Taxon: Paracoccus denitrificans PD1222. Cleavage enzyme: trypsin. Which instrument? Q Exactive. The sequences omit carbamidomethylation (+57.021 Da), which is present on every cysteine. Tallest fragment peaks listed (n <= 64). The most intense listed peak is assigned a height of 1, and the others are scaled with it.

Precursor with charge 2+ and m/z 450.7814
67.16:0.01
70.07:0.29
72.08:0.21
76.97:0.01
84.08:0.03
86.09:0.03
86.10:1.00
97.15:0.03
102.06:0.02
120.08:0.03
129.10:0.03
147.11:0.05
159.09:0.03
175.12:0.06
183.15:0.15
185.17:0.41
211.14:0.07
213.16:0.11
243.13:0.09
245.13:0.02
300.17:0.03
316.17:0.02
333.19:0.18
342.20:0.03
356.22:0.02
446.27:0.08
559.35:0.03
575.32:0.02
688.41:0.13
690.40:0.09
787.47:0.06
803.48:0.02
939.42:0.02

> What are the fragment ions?
- 72.08: imm V
- 84.08: imm K-17
- 86.10: imm L/I
- 102.06: imm E
- 129.10: y1-18
- 147.11: y1
- 159.09: imm W
- 185.17: a2
- 213.16: b2
- 243.13: internal LE
- 300.17: internal IW
- 316.17: y2-17
- 333.19: y2
- 342.20: internal VLE
- 356.22: internal LEI
- 446.27: y3
- 575.32: y4
- 688.41: y5
- 787.47: y6

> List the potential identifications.
IVLEIWK
Posterior probability: 0.99
Close rivals: none

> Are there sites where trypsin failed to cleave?
No missed sites.